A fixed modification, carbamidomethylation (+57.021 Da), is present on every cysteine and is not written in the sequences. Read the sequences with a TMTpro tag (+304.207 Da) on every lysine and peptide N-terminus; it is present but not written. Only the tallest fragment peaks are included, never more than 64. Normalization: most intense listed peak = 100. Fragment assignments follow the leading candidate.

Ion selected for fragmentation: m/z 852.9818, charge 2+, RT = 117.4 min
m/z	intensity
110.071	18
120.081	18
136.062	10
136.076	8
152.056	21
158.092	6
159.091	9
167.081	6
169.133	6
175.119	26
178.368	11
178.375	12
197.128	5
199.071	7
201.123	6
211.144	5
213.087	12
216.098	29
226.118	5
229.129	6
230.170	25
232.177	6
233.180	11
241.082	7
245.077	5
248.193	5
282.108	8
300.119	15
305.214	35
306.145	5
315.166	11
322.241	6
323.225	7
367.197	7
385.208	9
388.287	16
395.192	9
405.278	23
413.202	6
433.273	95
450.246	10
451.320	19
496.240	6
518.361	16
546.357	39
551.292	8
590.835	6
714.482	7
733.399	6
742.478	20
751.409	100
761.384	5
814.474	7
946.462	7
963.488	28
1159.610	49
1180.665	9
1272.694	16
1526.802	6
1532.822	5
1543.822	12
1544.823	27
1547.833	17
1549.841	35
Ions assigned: y7 751.409, b1 433.273, y11 1159.610, b2 546.357, tag ion 305.214, y9 963.488, y1 175.119, a1 405.278, b4 742.478, immonium F 120.081, a2 518.361, y12 1272.694, PDS internal 300.119, PD internal 213.087, y4 450.246, PDS-H2O internal 282.108, y5 551.292, y9-NH3 946.462, a4 714.482, SI internal 201.123, PVPDS internal 496.240, PV-CO internal 169.133, y1-NH3 158.092, y2-NH3 229.129, PDSI internal 413.202, y7-H2O 733.399, LP internal 211.144, TGF internal 306.145, PV internal 197.128
Peptide call: QLPVPDSITGFAR
ID confidence: 0.99
Molecular formula: C71[13C]7H126N18[15N]2O22
Monoisotopic mass: 1703.9531 Da
Precursor mass error: -2.4 ppm
Explained intensity: 59%
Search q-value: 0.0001
Protein match: CDGSH iron-sulfur domain-containing protein 2 (Cisd2, Q9CQB5)
Position in protein: 20-32
Organism: Mus musculus
Neutral mass: 1703.949 Da

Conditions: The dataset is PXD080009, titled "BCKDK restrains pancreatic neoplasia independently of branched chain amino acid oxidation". Origin (species): Mus musculus. Recorded for this sample: material: pancreas tissue; extract: phosphopeptide enrichment (Fe-NTA). For digestion, trypsin was used. MS/MS on Orbitrap Fusion Lumos, fragmentation by HCD.